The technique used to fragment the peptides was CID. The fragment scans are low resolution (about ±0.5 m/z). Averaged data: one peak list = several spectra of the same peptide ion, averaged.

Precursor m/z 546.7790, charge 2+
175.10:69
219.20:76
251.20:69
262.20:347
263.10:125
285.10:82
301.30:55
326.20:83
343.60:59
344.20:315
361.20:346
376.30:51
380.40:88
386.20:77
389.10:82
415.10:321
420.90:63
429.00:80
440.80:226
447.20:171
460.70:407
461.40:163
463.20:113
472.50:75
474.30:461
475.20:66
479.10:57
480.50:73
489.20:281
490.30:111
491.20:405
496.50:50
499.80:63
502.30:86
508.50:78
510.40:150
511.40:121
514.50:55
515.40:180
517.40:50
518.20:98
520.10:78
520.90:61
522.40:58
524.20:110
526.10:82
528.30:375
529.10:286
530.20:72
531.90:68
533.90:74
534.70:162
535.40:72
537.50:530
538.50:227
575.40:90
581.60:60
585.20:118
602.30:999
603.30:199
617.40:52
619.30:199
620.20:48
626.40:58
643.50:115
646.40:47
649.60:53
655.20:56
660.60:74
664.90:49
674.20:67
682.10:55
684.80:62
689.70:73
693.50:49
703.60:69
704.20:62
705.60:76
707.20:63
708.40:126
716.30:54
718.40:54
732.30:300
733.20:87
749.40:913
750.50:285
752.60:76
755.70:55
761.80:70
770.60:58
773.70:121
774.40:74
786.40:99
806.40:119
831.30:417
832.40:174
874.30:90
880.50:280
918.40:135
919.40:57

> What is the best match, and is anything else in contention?
DPMFQLVSR (99%)

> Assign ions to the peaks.
y5	602.30
y6	749.40
prec-H2O 2+	537.50
y4	474.30
b7	831.30
b4	491.20
y2	262.20
y3	361.20
b3	344.20
b6	732.30
y6 isotope	750.50
y7	880.50
y7 2+	440.80
y5 isotope	603.30
b5	619.30
b7 isotope	832.40
b8	918.40
a4	463.20
b6 isotope	733.20
b3-H2O	326.20
y1	175.10
y4 isotope	475.20
b8 isotope	919.40
b5 isotope	620.20

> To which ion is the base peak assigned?
What appears at m/z 602.30 is y5, namely the last 5 residues (QLVSR), charge 1+.